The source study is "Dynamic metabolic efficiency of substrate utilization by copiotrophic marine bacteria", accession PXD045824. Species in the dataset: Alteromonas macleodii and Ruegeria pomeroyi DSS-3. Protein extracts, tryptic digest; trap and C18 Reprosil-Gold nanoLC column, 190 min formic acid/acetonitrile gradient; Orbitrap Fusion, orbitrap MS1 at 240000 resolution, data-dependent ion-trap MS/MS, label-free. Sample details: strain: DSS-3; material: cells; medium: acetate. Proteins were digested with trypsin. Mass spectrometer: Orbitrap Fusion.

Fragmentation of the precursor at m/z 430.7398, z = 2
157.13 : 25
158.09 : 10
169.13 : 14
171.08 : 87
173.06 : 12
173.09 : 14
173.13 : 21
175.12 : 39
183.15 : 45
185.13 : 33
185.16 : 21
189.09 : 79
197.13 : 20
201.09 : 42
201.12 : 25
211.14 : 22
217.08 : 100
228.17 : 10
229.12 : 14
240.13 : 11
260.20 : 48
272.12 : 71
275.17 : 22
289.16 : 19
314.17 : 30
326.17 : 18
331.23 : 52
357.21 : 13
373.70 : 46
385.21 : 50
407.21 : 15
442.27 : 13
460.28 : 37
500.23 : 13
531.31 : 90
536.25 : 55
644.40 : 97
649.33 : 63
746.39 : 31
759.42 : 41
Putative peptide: TDLAEALK
Match confidence: firm, 99%
Modifications: none
Molecular formula: C37H65N9O14
Monoisotopic mass: 859.4651 Da
Precursor error: -0.1 ppm
Backbone bonds with an ion: 6 of 7
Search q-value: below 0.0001
Ion assignments:
* 217.08 = b2
* 644.40 = y6
* 531.31 = y5
* 189.09 = a2
* 272.12 = AEA internal
* 331.23 = y3
* 385.21 = LAEA internal
* 260.20 = y2
* 759.42 = y7
* 460.28 = y4
* 314.17 = LAE internal
* 442.27 = y4-18